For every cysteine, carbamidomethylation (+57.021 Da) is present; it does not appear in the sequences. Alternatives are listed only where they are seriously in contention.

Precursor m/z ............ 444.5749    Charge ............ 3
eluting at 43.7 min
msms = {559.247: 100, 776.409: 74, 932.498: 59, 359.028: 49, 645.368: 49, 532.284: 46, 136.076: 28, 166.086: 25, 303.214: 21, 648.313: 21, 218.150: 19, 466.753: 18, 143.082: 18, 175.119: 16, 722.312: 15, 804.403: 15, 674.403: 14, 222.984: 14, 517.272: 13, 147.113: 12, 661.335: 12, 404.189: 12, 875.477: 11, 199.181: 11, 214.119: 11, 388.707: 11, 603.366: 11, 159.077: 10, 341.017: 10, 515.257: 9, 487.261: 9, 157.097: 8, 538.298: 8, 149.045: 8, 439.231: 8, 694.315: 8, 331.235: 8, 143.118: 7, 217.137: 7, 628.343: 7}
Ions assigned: 147.113 y1 +K, 303.214 y2 +R, 532.284 y4 +ND, 645.368 y5 +L, 776.409 y6 +M, 388.707 y6^2, 875.477 y7 +V, 932.498 y8 +G, 466.753 y8^2, 143.082 b2 +AA, 515.257 y4-NH3, 628.343 y5-NH3, 439.231 b6-H2O, 538.298 b7-H2O, 157.097 internal GV, 159.077 internal TG, 214.119 internal GVG
Sequence: AATGVGVMLNDRK, firm
Mods: none
Chemical formula: C55H98N18O18S
Mass error: +0.1 ppm
Matched intensity: 47%
Source protein: S-(hydroxymethyl)glutathione dehydrogenase (KK1_009988, A0A151TUM6)
Residues: 118-130

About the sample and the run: The sample derives from Cajanus cajan. Conditions of this sample: material: leaf. Proteins were proteolysed with trypsin. Acquisition instrument: Q Exactive HF.